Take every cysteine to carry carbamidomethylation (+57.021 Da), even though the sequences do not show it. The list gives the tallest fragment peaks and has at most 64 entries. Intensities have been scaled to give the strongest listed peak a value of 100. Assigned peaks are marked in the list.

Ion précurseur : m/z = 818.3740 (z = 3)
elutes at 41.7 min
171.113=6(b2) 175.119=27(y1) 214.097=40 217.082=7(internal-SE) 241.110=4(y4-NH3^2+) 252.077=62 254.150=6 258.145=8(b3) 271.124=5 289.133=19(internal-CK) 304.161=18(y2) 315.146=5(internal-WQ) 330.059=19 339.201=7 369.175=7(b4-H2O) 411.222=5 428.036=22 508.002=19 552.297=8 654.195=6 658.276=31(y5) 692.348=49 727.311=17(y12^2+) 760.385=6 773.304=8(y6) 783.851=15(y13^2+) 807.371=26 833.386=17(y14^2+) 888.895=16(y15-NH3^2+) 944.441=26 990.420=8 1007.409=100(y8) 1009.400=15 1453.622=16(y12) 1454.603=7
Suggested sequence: LGSESWQVLSACKPHDCGHER (99%)
PTMs: only the fixed ones | Calculated mass: 2452.1012 Da | Precursor mass error: -0.4 ppm | Share of listed intensity explained: 49% | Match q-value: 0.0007 | Neutral mass: 2452.100 Da | Stretches of unproven order: L1-G2, E4-Q7, S10-K13, P14-H15, C17-H19

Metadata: Derived from Klebsiella pneumoniae. Recorded for this sample: extract: phosphopeptide enrichment. Proteins were digested with trypsin. These spectra were measured on TripleTOF 5600.